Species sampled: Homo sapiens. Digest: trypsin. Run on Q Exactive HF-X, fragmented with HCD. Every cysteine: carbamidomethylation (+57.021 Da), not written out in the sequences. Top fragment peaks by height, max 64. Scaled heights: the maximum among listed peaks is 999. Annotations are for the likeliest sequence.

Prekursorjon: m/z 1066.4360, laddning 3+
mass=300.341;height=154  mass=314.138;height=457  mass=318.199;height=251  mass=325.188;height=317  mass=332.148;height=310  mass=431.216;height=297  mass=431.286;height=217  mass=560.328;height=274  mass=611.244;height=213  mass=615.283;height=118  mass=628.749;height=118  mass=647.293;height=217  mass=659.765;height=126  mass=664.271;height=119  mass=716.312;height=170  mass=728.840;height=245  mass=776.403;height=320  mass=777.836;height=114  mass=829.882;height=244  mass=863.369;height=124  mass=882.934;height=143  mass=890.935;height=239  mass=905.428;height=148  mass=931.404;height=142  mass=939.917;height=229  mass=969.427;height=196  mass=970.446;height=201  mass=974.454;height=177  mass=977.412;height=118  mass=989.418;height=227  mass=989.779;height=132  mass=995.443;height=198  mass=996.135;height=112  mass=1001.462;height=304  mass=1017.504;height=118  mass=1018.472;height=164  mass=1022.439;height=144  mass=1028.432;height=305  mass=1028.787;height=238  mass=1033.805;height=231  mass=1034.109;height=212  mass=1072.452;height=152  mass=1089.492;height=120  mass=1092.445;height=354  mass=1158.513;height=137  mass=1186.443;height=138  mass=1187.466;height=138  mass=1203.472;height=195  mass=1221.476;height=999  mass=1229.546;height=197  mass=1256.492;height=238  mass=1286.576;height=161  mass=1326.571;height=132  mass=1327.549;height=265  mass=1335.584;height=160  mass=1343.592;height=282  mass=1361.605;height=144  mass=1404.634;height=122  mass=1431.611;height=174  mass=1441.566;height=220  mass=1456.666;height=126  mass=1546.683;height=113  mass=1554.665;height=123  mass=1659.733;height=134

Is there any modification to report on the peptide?
Affirmative: phosphorylation on S18, phosphorylation on S20 and a heavy SILAC label on R27.

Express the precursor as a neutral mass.
3196.286 Da, found by subtracting 1.00728 from the m/z and multiplying the difference by 3.

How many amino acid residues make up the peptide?
Number of residues: 27.

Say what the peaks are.
y2 (318.20) | y3 (431.29) | y4 (560.33) | y6 (776.40) | y8 (1072.45) | y9 (1187.47) | b3 (332.15) | b4 (431.22) | b6 (647.29) | b8 (863.37) | b9 (977.41) | b10 (1092.45) | b11 (1221.48) | b11++ (611.24) | b12++ (659.77) | b13 (1431.61) | b13++ (716.31) | b15++ (829.88) | y8-H3PO4 (974.45) | y9-H3PO4 (1089.49) | y10-H3PO4 (1256.49) | y10-H3PO4++ (628.75) | y11-H3PO4 (1327.55) | y11-H3PO4++ (664.27) | y12-H3PO4 (1441.57) | y13-H3PO4 (1554.67) | y13-H3PO4++ (777.84) | y16-H3PO4++ (939.92) | b3-H2O (314.14) | b11-H2O (1203.47) | internal PLN (325.19)

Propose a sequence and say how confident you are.
GHHVTDSENDEPLNLNAS[Phospho]DS[Phospho]ESEELHR[Label:13C(6)]
How sure: 85%
Alternatives: GHHVTDSENDEPLNLNAS[Phospho]DSES[Phospho]EELHR[Label:13C(6)] (10%)

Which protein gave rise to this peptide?
Protein IWS1 homolog (IWS1, Q96ST2), residues 63 to 89.

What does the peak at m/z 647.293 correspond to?
The identity of the m/z 647.293 peak is b6: the first 6 residues (GHHVTD), charge 1+.